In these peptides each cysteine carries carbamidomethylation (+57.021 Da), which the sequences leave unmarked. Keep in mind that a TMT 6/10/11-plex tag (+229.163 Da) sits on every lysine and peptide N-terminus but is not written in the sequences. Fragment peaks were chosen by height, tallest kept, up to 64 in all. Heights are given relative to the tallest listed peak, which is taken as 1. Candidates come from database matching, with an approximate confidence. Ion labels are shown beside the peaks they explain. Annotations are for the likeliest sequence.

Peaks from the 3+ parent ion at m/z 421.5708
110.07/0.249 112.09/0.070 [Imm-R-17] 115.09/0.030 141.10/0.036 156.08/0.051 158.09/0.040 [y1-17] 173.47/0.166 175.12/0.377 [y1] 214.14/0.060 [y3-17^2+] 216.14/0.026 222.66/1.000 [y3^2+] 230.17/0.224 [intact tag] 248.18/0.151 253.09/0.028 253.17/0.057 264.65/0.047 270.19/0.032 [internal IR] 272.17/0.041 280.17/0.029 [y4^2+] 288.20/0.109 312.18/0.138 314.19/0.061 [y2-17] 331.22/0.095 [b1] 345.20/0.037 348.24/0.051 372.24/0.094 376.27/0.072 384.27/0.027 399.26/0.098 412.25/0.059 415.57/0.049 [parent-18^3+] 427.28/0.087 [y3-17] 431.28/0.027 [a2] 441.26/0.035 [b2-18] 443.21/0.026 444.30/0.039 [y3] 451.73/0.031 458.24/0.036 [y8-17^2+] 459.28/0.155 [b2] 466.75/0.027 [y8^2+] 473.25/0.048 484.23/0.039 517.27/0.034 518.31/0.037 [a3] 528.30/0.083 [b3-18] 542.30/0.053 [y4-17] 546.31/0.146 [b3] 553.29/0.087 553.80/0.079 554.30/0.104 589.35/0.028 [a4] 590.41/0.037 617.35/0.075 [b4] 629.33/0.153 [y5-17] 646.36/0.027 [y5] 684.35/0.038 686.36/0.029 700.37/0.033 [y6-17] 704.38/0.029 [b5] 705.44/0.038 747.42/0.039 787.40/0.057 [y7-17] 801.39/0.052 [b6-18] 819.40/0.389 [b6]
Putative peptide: TQSASDIRR
Posterior probability: 99%
Alternatives: none
Modified residues: only the fixed ones
Mass error: -2.8 ppm
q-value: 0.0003
Source protein: Uncharacterized protein (CTHT_0038060, G0S898)
Position in protein: 430-438
Protein's organism: Chaetomium thermophilum
Measured neutral mass: 1261.691 Da
Order not shown by the fragments: I7-R8

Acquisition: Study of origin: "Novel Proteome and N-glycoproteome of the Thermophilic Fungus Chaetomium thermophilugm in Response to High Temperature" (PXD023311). The sample was sourced from Thermochaetoides thermophila. Sample details: strain: CGMCC 3.17990; material: mycelium; medium: CCM medium; time: 3 days growth; temperature: 30, 50 and 55 °C mixed in one TMT set; fraction: 4. The enzyme used for digestion was trypsin. For these measurements the instrument was Q Exactive Plus and fragmentation was done by HCD.